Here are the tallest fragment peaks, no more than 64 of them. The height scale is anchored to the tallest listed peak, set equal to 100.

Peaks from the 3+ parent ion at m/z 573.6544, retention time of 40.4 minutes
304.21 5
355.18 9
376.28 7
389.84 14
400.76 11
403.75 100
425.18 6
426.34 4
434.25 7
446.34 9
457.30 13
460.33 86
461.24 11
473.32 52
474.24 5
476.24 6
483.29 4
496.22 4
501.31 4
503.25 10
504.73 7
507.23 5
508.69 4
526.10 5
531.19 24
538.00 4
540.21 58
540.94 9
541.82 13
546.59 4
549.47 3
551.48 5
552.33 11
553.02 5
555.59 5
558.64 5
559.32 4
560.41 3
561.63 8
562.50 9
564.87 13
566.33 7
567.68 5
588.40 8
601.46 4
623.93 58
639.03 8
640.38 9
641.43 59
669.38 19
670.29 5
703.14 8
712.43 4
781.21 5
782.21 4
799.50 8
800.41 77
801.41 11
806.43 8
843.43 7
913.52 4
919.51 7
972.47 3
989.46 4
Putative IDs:
1. [+229.1629]-SPSPAHLPDDPK[+229.1629], probability 99%
PTMs: a TMT 6/10/11-plex tag on the N-terminus and a TMT 6/10/11-plex tag on K12 | Formula: C71[13C]8H125N17[15N]2O23 | Explained intensity: 56% | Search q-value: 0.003 | Source protein: La-related protein 4B (LARP4B, Q92615) | Position in protein: 599-610 | Species: Homo sapiens
Peak labels: y1 = 376.28, y5++ = 400.76, b6++ = 403.75, y6++ = 457.30, b7++ = 460.33, y2 = 473.32, y2 M+1 = 474.24, b3-H2O = 483.29, b3 = 501.31, y8-H2O++ = 552.33, y8++ = 561.63, b9++ = 566.33, y3 = 588.40, b10++ = 623.93, b5 = 669.38, b5 M+1 = 670.29, y5 = 800.41, y5 M+1 = 801.41, b6 = 806.43, y6 = 913.52, b7 = 919.51

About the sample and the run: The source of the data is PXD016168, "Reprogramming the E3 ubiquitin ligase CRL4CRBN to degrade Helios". Sample source (organism): Homo sapiens. The study develops small-molecule molecular glues that reprogram the CRL4-CRBN E3 ligase to degrade the Treg transcription factor Helios. Global proteomics in Jurkat cells treated with DMSO (triplicate) or 1 µM of compound ALV1 or ALV2 for 4 hours assesses degradation selectivity, with all conditions multiplexed in one TMT 11-plex pool analysed as 24 fractions. Sample details: run type: fraction series; strain: Jurkat; material: cells; health: T-cell acute lymphoblastic leukemia cell line; time: 4 hours; tmt channels: vehicle (DMSO) x3, ALV1 1 µM, ALV2 1 µM; fraction: 7. Protein cleavage by trypsin. Instrument: Orbitrap Fusion Lumos (fragmentation by CID). Fragments were measured at unit resolution, so match them within 0.5 m/z.